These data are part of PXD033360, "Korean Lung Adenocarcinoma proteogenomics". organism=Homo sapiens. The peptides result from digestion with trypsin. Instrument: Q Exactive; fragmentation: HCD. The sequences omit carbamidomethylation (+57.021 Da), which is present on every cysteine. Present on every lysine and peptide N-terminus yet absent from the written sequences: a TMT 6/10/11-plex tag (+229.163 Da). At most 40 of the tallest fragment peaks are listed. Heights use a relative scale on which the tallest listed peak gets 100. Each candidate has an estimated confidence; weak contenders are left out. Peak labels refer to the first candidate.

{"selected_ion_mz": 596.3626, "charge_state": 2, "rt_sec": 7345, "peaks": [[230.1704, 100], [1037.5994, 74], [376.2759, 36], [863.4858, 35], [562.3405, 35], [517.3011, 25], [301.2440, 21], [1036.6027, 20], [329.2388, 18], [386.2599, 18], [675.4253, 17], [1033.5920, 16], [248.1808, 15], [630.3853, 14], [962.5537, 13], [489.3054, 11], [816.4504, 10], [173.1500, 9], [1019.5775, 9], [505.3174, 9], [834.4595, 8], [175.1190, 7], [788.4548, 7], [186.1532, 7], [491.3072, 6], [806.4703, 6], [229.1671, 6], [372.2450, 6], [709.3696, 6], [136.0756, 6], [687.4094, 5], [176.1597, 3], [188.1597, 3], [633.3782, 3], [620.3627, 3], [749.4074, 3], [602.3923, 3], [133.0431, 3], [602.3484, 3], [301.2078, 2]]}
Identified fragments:
ion	m/z
y1 +K	376.28
y2 +E	505.32
y3 +G	562.34
y4 +L	675.43
y5 +M	806.47
y6 +G	863.49
b1 +V	329.24
b2 +G	386.26
b3 +M	517.30
b4 +L	630.39
b5 +G	687.41
b6 +E	816.45
y5-H2O	788.45
a1	301.24
a3	489.31
a4	602.39
cleaved tag	230.17
Candidate: VGMLGEK (0.99)
PTMs: only the fixed ones
Chemical formula: C47[13C]8H96N10[15N]2O14S
Calculated mass: 1190.7099 Da
Matched intensity: 62%
Precursor neutral mass: 1190.711 Da
Residues whose order the peaks leave open: none